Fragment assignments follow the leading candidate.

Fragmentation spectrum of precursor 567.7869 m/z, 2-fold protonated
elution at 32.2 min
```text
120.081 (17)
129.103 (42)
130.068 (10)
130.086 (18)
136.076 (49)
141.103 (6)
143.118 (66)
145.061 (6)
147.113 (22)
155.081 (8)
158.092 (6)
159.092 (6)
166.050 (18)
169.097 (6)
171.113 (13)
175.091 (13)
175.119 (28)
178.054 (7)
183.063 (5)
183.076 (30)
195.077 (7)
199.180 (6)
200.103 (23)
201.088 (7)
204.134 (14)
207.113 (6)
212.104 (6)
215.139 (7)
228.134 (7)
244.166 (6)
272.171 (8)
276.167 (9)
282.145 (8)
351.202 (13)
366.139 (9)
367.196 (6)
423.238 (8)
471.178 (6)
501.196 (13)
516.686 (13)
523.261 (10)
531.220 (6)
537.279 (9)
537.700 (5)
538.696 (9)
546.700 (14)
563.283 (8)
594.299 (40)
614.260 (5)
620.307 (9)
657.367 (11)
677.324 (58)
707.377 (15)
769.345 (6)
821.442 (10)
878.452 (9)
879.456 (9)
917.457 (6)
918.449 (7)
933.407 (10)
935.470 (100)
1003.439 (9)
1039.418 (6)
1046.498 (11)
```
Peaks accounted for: 175.119 y(1) +R; 276.167 y(2) +T; 423.238 y(3) +F; 537.279 y(4) +N; 594.299 y(5) +G; 707.377 y(6) +L; 878.452 y(8) +GN; 935.470 y(9) +G; 200.103 b(2) +AQ; 158.092 y(1)-NH3; 917.457 y(9)-H2O; 918.449 y(9)-NH3; 1046.498 y(10)-NH3; 183.076 b(2)-NH3; 523.261 b(6)-H2O; 120.081 imm. F; 879.456 y(8) M+1
Call: AQGGNLGNFTR
Certainty: 99%
Alternative assignments: none in contention
PTMs: none
Molecular formula: C47H75N17O16
Calculated mass: 1133.5578 Da
Cleavages seen: 8 of 10
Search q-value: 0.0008
Residues whose order the peaks leave open: A1-Q2, G4-N5

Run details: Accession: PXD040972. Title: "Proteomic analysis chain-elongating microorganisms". Cell pellets lysed by bead beating in TEAB/NaDOC/B-PER, TCA precipitation, reduction, alkylation, trypsin digestion, HLB SPE; nanoLC C18 (EASY-nLC 1200) with Q Exactive Plus Orbitrap, DDA top 10, label-free quantification. Recorded for this sample: organism: Clostridium kluyveri-dominated enrichment culture; material: cell pellet; medium: mineral medium. Digestion protease: trypsin. Fragmented using HCD.